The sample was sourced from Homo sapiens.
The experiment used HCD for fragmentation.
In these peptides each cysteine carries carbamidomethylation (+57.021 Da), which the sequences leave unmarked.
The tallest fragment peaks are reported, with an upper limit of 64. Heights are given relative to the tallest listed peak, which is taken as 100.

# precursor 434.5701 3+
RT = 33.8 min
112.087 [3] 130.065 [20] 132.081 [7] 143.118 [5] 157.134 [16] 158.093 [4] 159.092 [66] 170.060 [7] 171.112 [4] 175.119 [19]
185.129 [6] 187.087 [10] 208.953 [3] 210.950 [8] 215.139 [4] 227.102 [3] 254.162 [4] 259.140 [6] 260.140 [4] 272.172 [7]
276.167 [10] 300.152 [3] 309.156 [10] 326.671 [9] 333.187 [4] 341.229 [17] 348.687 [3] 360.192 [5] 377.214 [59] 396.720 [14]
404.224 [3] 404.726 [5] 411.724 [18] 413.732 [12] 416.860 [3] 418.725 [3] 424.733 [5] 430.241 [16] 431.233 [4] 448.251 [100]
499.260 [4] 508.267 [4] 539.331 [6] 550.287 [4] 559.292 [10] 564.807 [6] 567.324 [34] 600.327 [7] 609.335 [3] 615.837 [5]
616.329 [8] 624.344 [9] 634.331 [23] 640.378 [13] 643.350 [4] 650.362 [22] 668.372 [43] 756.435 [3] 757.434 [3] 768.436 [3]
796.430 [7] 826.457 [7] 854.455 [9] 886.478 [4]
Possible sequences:
1. ALRPETWATTR, 99%
Mods: none | Elemental formula: C57H92N18O17 | Matched intensity: 70% | Cleavages seen: 9 of 10 | Protein match: Mitoguardin 2 (MIGA2, Q7L4E1) | Species: Homo sapiens | Measured neutral mass: 1300.688 Da
Fragment annotation:
112.087 imm. R-NH3
157.134 a2
158.093 y1-NH3
159.092 imm. W
175.119 y1
185.129 b2
227.102 internal PE
254.162 internal RP
259.140 y2-NH3
276.167 y2
309.156 y5-NH3^2+
341.229 b3
360.192 y3-NH3
377.214 y3
418.725 b7-H2O^2+
430.241 y4-H2O
448.251 y4
539.331 a5
550.287 y9-H2O^2+
559.292 y9^2+
567.324 b5
615.837 y10^2+
634.331 y5
640.378 a6
650.362 b6-H2O
668.372 b6
826.457 a7
854.455 b7